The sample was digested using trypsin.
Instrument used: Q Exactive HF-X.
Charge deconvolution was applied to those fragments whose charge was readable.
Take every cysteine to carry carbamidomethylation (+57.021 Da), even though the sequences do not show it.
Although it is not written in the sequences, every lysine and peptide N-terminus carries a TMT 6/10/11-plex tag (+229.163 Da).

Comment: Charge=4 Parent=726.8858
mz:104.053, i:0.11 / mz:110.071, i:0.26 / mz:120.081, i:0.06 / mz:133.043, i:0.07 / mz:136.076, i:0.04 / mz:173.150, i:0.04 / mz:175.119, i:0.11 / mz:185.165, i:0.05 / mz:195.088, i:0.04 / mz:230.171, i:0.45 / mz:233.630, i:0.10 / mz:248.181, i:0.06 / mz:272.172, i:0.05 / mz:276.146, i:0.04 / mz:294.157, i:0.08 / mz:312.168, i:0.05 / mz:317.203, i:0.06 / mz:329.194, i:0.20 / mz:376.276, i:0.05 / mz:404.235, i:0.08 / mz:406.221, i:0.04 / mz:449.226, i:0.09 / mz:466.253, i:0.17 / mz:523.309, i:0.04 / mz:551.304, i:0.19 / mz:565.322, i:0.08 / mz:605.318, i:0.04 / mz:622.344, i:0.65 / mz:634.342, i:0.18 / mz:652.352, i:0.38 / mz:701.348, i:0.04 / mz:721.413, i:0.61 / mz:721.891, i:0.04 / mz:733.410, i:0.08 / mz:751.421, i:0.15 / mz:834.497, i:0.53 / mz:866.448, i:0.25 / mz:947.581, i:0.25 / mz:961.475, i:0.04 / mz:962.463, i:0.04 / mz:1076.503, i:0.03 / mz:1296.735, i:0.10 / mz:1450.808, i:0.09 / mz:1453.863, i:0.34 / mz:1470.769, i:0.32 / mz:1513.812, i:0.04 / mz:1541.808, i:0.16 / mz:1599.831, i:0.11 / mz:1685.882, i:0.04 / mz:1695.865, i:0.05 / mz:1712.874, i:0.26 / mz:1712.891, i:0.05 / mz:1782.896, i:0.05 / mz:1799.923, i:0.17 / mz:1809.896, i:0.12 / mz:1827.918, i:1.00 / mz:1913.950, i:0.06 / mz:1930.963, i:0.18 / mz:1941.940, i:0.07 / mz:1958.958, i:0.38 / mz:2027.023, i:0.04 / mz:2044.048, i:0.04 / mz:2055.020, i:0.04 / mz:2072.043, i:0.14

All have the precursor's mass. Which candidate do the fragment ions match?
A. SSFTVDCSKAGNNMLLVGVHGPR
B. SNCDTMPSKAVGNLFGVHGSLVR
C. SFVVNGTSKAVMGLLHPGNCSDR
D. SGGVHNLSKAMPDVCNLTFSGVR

A
b and y ions matched in the spectrum: 19 for A, 2 for B, 3 for C and 2 for D.

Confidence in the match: 99%
Explained peaks:
m/z 175.119: y1
m/z 272.172: y2
m/z 329.194: y3
m/z 466.253: y4
m/z 233.630: y4++
m/z 565.322: y5
m/z 622.344: y6
m/z 721.413: y7
m/z 834.497: y8
m/z 947.581: y9
m/z 317.203: b1
m/z 404.235: b2
m/z 551.304: b3
m/z 652.352: b4
m/z 751.421: b5
m/z 866.448: b6
m/z 1470.769: b9
m/z 1541.808: b10
m/z 1712.874: b12
m/z 312.168: y3-NH3
m/z 449.226: y4-NH3
m/z 605.318: y6-NH3
m/z 634.342: b4-H2O
m/z 733.410: b5-H2O
m/z 1809.896: b13-NH3
m/z 523.309: a3
m/z 1513.812: a10
m/z 195.088: HG internal
m/z 294.157: GVH internal
m/z 104.053: imm. M
m/z 110.071: imm. H
m/z 120.081: imm. F
m/z 133.043: imm. C(cam)
m/z 230.171: whole tag